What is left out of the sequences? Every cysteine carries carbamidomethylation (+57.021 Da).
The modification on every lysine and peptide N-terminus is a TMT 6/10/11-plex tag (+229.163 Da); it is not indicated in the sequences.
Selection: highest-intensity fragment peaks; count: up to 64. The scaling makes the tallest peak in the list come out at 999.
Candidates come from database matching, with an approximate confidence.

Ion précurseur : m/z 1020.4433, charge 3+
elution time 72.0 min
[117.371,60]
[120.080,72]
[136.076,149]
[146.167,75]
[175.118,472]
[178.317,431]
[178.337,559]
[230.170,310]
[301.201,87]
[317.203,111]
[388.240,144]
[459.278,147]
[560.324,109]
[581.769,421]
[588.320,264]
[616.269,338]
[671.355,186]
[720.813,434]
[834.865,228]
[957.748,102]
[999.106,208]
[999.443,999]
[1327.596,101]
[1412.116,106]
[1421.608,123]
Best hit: SAAEM[+15.9949]YGSSFDLDYDFQRDYYDR
ID confidence: highly likely
Modifications: oxidation on M5 | Precursor error: -1.6 ppm | Matched intensity: 56% | Cleavages seen: 9 of 22 | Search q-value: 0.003 | From protein: Isoform C1 of Heterogeneous nuclear ribonucleoproteins C1/C2 (HNRNPC, P07910-2) | Neutral mass: 3058.308 Da | Residues the ladder does not order: M5-D11, L12-D13, Y14-D15, F16-D19, Y20-D22
Annotated peaks:
* 175.118 = y1
* 720.813 = y10(2+)
* 581.769 = y8(2+)
* 616.269 = y4
* 230.170 = tag ion
* 588.320 = b4
* 834.865 = y12(2+)
* 671.355 = b5-CH4SO
* 136.076 = imm Y
* 459.278 = b3
* 388.240 = b2
* 317.203 = b1
* 560.324 = a4
* 1327.596 = b11-CH4SO
* 120.080 = imm F

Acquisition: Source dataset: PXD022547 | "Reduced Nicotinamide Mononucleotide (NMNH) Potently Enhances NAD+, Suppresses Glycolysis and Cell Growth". Source organism: Homo sapiens. Recorded for this sample: material: cultured cells. Proteins were cut into peptides with trypsin. Spectra were acquired by HCD fragmentation; the instrument was Orbitrap Fusion Lumos.